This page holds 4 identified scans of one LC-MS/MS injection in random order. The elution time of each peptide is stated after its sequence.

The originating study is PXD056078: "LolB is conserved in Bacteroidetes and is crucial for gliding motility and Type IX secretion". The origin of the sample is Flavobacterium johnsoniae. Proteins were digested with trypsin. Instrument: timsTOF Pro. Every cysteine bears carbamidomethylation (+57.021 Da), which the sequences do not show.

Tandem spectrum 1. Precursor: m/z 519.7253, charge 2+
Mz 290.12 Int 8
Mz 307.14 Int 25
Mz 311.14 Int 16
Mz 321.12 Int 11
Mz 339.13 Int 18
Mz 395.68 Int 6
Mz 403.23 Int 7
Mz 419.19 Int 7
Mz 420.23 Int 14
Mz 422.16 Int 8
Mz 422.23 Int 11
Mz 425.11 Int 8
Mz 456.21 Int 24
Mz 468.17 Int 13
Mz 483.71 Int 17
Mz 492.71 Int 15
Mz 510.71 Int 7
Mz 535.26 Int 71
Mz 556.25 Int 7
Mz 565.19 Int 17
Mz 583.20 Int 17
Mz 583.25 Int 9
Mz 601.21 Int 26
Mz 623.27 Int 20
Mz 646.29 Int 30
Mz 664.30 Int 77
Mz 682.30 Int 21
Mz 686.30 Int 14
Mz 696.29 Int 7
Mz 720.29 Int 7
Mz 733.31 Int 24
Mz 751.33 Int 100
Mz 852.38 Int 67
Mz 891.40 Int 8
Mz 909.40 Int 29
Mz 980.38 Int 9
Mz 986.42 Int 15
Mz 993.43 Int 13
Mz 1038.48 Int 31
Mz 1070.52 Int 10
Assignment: EGTSEDICK
Confidence: firm, 99%
Not ruled out: nothing close
Annotation:
Mz 290.12 Int 8 = unassigned
Mz 307.14 Int 25 = y2
Mz 311.14 Int 16 = unassigned
Mz 321.12 Int 11 = unassigned
Mz 339.13 Int 18 = unassigned
Mz 395.68 Int 6 = unassigned
Mz 403.23 Int 7 = unassigned
Mz 419.19 Int 7 = unassigned
Mz 420.23 Int 14 = y3
Mz 422.16 Int 8 = unassigned
Mz 422.23 Int 11 = unassigned
Mz 425.11 Int 8 = unassigned
Mz 456.21 Int 24 = unassigned
Mz 468.17 Int 13 = unassigned
Mz 483.71 Int 17 = unassigned
Mz 492.71 Int 15 = unassigned
Mz 510.71 Int 7 = unassigned
Mz 535.26 Int 71 = y4
Mz 556.25 Int 7 = unassigned
Mz 565.19 Int 17 = unassigned
Mz 583.20 Int 17 = unassigned
Mz 583.25 Int 9 = unassigned
Mz 601.21 Int 26 = b6-H2O
Mz 623.27 Int 20 = unassigned
Mz 646.29 Int 30 = y5-H2O
Mz 664.30 Int 77 = y5
Mz 682.30 Int 21 = unassigned
Mz 686.30 Int 14 = unassigned
Mz 696.29 Int 7 = unassigned
Mz 720.29 Int 7 = unassigned
Mz 733.31 Int 24 = y6-H2O
Mz 751.33 Int 100 = y6
Mz 852.38 Int 67 = y7
Mz 891.40 Int 8 = unassigned
Mz 909.40 Int 29 = y8
Mz 980.38 Int 9 = unassigned
Mz 986.42 Int 15 = unassigned
Mz 993.43 Int 13 = unassigned
Mz 1038.48 Int 31 = unassigned
Mz 1070.52 Int 10 = unassigned
Elution time: 10.6 minutes

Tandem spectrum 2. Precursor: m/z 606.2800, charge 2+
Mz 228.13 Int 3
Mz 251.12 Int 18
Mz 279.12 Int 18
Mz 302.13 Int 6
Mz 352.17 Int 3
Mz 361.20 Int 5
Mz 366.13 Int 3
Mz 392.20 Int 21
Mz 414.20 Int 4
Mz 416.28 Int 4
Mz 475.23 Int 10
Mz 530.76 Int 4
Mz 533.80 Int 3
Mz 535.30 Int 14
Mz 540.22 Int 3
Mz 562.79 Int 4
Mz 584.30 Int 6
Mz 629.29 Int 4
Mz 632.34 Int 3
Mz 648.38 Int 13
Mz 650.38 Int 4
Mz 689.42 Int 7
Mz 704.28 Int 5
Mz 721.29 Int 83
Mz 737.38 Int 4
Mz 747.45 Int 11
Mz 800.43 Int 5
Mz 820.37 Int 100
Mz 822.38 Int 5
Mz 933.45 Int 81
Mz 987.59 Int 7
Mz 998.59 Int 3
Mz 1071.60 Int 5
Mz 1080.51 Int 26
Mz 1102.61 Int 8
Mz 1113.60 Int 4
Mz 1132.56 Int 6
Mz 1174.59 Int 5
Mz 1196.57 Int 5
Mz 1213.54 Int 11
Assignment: MFLVDMNEGR
Confidence: firm, 99%
Not ruled out: nothing close
Annotation:
Mz 228.13 Int 3 = unassigned
Mz 251.12 Int 18 = a2
Mz 279.12 Int 18 = b2
Mz 302.13 Int 6 = unassigned
Mz 352.17 Int 3 = unassigned
Mz 361.20 Int 5 = unassigned
Mz 366.13 Int 3 = unassigned
Mz 392.20 Int 21 = b3
Mz 414.20 Int 4 = unassigned
Mz 416.28 Int 4 = unassigned
Mz 475.23 Int 10 = y4
Mz 530.76 Int 4 = unassigned
Mz 533.80 Int 3 = unassigned
Mz 535.30 Int 14 = unassigned
Mz 540.22 Int 3 = unassigned
Mz 562.79 Int 4 = unassigned
Mz 584.30 Int 6 = unassigned
Mz 629.29 Int 4 = unassigned
Mz 632.34 Int 3 = unassigned
Mz 648.38 Int 13 = unassigned
Mz 650.38 Int 4 = unassigned
Mz 689.42 Int 7 = unassigned
Mz 704.28 Int 5 = y6-NH3
Mz 721.29 Int 83 = y6
Mz 737.38 Int 4 = unassigned
Mz 747.45 Int 11 = unassigned
Mz 800.43 Int 5 = unassigned
Mz 820.37 Int 100 = y7
Mz 822.38 Int 5 = unassigned
Mz 933.45 Int 81 = y8
Mz 987.59 Int 7 = unassigned
Mz 998.59 Int 3 = unassigned
Mz 1071.60 Int 5 = unassigned
Mz 1080.51 Int 26 = y9
Mz 1102.61 Int 8 = unassigned
Mz 1113.60 Int 4 = unassigned
Mz 1132.56 Int 6 = unassigned
Mz 1174.59 Int 5 = unassigned
Mz 1196.57 Int 5 = unassigned
Mz 1213.54 Int 11 = unassigned
Elution time: 39.0 minutes

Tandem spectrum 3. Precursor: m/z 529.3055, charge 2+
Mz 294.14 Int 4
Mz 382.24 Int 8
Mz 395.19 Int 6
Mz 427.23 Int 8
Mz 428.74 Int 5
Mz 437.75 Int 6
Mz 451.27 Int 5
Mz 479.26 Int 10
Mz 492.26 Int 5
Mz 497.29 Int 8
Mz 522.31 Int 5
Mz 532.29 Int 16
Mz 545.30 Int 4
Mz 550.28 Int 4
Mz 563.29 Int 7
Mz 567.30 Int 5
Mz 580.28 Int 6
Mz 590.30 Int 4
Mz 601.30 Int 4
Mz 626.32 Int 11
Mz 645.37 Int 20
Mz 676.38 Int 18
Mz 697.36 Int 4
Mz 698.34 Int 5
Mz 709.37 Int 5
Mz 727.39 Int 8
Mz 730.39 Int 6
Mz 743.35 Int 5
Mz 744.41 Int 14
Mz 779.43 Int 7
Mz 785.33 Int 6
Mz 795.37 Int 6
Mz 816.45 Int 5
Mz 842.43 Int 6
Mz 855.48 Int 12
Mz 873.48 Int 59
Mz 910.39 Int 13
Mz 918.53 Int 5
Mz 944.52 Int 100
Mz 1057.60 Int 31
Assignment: IAEVLHFTK
Confidence: good, 95%
Not ruled out: nothing close
Annotation:
Mz 294.14 Int 4 = unassigned
Mz 382.24 Int 8 = unassigned
Mz 395.19 Int 6 = unassigned
Mz 427.23 Int 8 = unassigned
Mz 428.74 Int 5 = y7-NH3++
Mz 437.75 Int 6 = unassigned
Mz 451.27 Int 5 = unassigned
Mz 479.26 Int 10 = EVLH internal
Mz 492.26 Int 5 = unassigned
Mz 497.29 Int 8 = VLHF internal
Mz 522.31 Int 5 = unassigned
Mz 532.29 Int 16 = y4
Mz 545.30 Int 4 = unassigned
Mz 550.28 Int 4 = unassigned
Mz 563.29 Int 7 = unassigned
Mz 567.30 Int 5 = unassigned
Mz 580.28 Int 6 = unassigned
Mz 590.30 Int 4 = unassigned
Mz 601.30 Int 4 = unassigned
Mz 626.32 Int 11 = unassigned
Mz 645.37 Int 20 = y5
Mz 676.38 Int 18 = unassigned
Mz 697.36 Int 4 = unassigned
Mz 698.34 Int 5 = unassigned
Mz 709.37 Int 5 = unassigned
Mz 727.39 Int 8 = unassigned
Mz 730.39 Int 6 = unassigned
Mz 743.35 Int 5 = unassigned
Mz 744.41 Int 14 = unassigned
Mz 779.43 Int 7 = unassigned
Mz 785.33 Int 6 = unassigned
Mz 795.37 Int 6 = unassigned
Mz 816.45 Int 5 = unassigned
Mz 842.43 Int 6 = unassigned
Mz 855.48 Int 12 = y7-H2O
Mz 873.48 Int 59 = y7
Mz 910.39 Int 13 = unassigned
Mz 918.53 Int 5 = unassigned
Mz 944.52 Int 100 = y8
Mz 1057.60 Int 31 = unassigned
Elution time: 29.1 minutes

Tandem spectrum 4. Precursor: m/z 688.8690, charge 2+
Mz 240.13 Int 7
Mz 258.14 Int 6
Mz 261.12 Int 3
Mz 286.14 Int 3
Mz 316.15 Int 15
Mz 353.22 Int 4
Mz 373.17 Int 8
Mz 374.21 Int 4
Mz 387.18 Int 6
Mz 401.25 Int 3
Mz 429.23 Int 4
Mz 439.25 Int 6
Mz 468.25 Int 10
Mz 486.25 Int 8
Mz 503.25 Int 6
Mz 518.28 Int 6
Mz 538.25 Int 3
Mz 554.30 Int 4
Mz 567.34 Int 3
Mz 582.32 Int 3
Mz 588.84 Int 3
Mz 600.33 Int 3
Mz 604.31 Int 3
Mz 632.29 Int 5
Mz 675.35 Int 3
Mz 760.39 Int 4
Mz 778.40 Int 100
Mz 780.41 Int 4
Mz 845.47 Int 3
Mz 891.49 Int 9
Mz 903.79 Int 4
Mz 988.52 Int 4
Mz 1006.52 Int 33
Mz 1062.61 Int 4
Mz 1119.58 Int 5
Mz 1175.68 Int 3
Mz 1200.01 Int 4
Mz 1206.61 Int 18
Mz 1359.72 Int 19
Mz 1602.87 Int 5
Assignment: GISLDIPYLEEK
Confidence: firm, 99%
Not ruled out: nothing close
Annotation:
Mz 240.13 Int 7 = unassigned
Mz 258.14 Int 6 = b3
Mz 261.12 Int 3 = PY internal
Mz 286.14 Int 3 = unassigned
Mz 316.15 Int 15 = SLD internal
Mz 353.22 Int 4 = b4-H2O
Mz 373.17 Int 8 = unassigned
Mz 374.21 Int 4 = IPY internal
Mz 387.18 Int 6 = y3-H2O
Mz 401.25 Int 3 = unassigned
Mz 429.23 Int 4 = ISLD internal
Mz 439.25 Int 6 = LDIP internal
Mz 468.25 Int 10 = b5-H2O
Mz 486.25 Int 8 = b5
Mz 503.25 Int 6 = unassigned
Mz 518.28 Int 6 = y4
Mz 538.25 Int 3 = unassigned
Mz 554.30 Int 4 = unassigned
Mz 567.34 Int 3 = unassigned
Mz 582.32 Int 3 = unassigned
Mz 588.84 Int 3 = unassigned
Mz 600.33 Int 3 = unassigned
Mz 604.31 Int 3 = unassigned
Mz 632.29 Int 5 = PYLEE internal
Mz 675.35 Int 3 = unassigned
Mz 760.39 Int 4 = y6-H2O
Mz 778.40 Int 100 = y6
Mz 780.41 Int 4 = unassigned
Mz 845.47 Int 3 = unassigned
Mz 891.49 Int 9 = y7
Mz 903.79 Int 4 = unassigned
Mz 988.52 Int 4 = y8-H2O
Mz 1006.52 Int 33 = y8
Mz 1062.61 Int 4 = unassigned
Mz 1119.58 Int 5 = y9
Mz 1175.68 Int 3 = unassigned
Mz 1200.01 Int 4 = unassigned
Mz 1206.61 Int 18 = y10
Mz 1359.72 Int 19 = unassigned
Mz 1602.87 Int 5 = unassigned
Elution time: 48.2 minutes